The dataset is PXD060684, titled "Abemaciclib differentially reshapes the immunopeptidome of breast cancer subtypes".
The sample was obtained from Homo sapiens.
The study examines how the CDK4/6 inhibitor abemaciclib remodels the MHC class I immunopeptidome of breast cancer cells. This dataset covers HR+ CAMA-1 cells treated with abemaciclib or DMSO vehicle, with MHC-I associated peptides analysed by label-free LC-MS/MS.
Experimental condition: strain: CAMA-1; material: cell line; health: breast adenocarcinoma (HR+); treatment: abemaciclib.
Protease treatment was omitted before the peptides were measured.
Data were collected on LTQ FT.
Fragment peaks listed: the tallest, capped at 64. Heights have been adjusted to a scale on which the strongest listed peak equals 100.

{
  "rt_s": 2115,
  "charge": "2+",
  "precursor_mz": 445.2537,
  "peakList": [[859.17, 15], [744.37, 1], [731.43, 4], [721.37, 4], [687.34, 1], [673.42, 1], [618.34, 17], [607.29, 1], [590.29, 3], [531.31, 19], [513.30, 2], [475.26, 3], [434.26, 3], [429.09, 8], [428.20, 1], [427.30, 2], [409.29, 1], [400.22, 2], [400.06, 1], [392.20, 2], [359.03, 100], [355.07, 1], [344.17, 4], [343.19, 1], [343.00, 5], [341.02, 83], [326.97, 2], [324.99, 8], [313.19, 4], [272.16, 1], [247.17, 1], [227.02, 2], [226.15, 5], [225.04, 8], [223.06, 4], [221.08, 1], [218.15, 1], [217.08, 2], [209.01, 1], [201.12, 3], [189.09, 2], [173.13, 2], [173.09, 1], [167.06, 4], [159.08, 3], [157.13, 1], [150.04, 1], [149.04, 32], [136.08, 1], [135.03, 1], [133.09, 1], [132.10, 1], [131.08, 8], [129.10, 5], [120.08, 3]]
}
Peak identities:
m/z 131.08: a2
m/z 132.10: y1
m/z 159.08: b2
m/z 201.12: y2-H2O
m/z 272.16: b3
m/z 434.26: y4
m/z 513.30: y5-H2O
m/z 531.31: y5
m/z 618.34: y6
m/z 731.43: y7
Best hit: SAISPKSSL - 99%
Chemical formula: C38H68N10O14
Monoisotopic mass: 888.4916 Da
Precursor mass error: +1.3 ppm
Share of listed intensity explained: 15%
Protein's organism: Homo sapiens
Observed mass: 888.493 Da
Order taken from the database: S1-A2, K6-S8